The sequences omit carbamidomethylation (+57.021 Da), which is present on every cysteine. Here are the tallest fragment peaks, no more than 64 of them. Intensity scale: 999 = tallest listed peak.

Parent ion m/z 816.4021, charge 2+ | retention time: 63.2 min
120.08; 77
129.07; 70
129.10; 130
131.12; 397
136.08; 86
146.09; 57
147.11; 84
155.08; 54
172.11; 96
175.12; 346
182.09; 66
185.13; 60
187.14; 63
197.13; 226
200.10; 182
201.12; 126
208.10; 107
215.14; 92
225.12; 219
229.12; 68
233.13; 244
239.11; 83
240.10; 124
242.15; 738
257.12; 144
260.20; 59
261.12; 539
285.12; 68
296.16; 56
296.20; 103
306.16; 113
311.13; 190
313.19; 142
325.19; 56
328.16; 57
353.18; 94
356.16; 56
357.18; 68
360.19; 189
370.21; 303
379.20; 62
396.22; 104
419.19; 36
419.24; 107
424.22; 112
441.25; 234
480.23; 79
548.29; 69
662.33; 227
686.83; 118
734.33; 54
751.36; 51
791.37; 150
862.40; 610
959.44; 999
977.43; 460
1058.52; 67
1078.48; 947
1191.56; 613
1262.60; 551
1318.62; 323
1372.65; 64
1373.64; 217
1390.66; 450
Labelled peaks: 172.11 [internal-QA-CO], 175.12 [y1], 185.13 [internal-AL], 187.14 [internal-LT-CO], 197.13 [internal-LT-H2O], 200.10 [internal-QA], 215.14 [internal-LT], 225.12 [b2-NH3], 242.15 [b2], 257.12 [internal-QQ], 306.16 [y2], 313.19 [internal-QAL], 328.16 [internal-QQA], 353.18 [b3-NH3], 357.18 [internal-NEI], 370.21 [b3], 419.24 [y3], 424.22 [b4-NH3], 441.25 [b4], 548.29 [y4], 662.33 [y5], 686.83 [y12-H2O²⁺], 791.37 [y6], 862.40 [y7], 977.43 [y8], 1078.48 [y9], 1191.56 [y10], 1262.60 [y11], 1372.65 [y12-H2O], 1373.64 [y12-NH3], 1390.66 [y12]
Best match: LQQALTDAENEIMR
Est. probability: 0.99
Close rivals: n/a
Molecular formula: C67H114N20O25S | Theoretical neutral mass: 1630.7985 Da | Share of listed intensity explained: 62% | From protein: Thyroid hormone receptor interactor 11 (Trip11, B2RY51) | Precursor neutral mass: 1630.790 Da | Residues whose order the peaks leave open: L1-Q2

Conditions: Taxon: Mus musculus. The proteins had been digested by trypsin. The instrument in this experiment was Q Exactive HF; ions were fragmented by HCD.